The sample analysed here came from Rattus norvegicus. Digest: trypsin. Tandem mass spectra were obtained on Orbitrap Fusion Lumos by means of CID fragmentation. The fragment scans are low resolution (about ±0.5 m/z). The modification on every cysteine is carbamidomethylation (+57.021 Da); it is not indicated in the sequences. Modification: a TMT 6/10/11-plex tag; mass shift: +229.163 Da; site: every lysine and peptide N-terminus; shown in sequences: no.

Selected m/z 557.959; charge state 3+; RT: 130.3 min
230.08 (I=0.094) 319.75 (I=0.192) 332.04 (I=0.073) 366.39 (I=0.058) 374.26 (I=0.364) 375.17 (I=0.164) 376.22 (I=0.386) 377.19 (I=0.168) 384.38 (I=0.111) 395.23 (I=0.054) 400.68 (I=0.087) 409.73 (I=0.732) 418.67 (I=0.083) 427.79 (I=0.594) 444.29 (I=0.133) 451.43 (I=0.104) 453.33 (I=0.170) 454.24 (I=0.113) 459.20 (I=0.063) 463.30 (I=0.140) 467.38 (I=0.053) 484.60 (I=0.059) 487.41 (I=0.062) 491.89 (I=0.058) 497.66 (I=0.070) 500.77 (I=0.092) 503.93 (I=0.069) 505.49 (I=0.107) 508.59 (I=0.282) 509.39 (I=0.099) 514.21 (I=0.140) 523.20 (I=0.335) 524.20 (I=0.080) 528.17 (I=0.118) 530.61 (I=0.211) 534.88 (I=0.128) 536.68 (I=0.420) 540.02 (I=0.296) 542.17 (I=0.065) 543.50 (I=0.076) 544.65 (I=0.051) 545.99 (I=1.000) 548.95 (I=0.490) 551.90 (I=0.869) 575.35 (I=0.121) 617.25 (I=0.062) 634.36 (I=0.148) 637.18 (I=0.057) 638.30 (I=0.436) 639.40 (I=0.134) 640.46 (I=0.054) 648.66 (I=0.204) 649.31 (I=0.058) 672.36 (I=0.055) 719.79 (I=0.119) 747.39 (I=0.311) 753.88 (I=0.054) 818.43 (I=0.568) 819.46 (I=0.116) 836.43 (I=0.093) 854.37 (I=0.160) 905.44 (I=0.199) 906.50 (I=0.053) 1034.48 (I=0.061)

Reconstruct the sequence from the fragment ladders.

Precursor neutral mass is 1670.855 Da (m/z 557.959, charge state 3+).

y series, read from the C-terminus, beginning at water plus a proton (19.018):
y1 376.22: +357.20 = K(+229.16)
y2 523.20: +146.98 = maybe F, or M(+15.99)
y3 638.30: +115.10 = D
y5 854.37: +216.07 = maybe D + T, or E + S; order not shown
What is left from the last y ion to MH+: 817.49 = an unread stretch

b ions in order from the N-terminus, measured from a proton (1.007):
b? 634.36: +633.35 = an unread stretch
b? 747.39: +113.03 = L/I
b? 818.43: +71.04 = A
b? 905.44: +87.01 = S
b? 1034.48: +129.04 = E
The last b ion falls 619.37 short of MH+ minus water, which corresponds to an unread stretch

These steps get as far as <gap 633.35>LASED<gap 146.98>K, leaving the gaps open. Leu and Ile weigh the same, so both are written L.

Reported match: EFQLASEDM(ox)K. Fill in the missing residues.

Gap 633.35 -> (tmt)-EFQ (633.333)
Gap 146.98 -> M(ox) (147.035)
Total: 1670.859 Da calculated, 1670.855 Da from the precursor.

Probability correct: 0.99
Peak identities: 319.75 = y3²⁺, 374.26 = b4²⁺, 376.22 = y1, 384.38 = y4²⁺, 400.68 = b5-H2O²⁺, 409.73 = b5²⁺, 418.67 = y5-H2O²⁺, 427.79 = y5²⁺, 444.29 = b6-H2O²⁺, 453.33 = b6²⁺, 463.30 = y6²⁺, 523.20 = y2, 524.20 = y2 isotope, 551.90 = p-H2O³⁺, 617.25 = b3-NH3, 634.36 = b3, 638.30 = y3, 639.40 = y3 isotope, 747.39 = b4, 818.43 = b5, 819.46 = b5 isotope, 854.37 = y5, 905.44 = b6, 906.50 = b6 isotope, 1034.48 = b7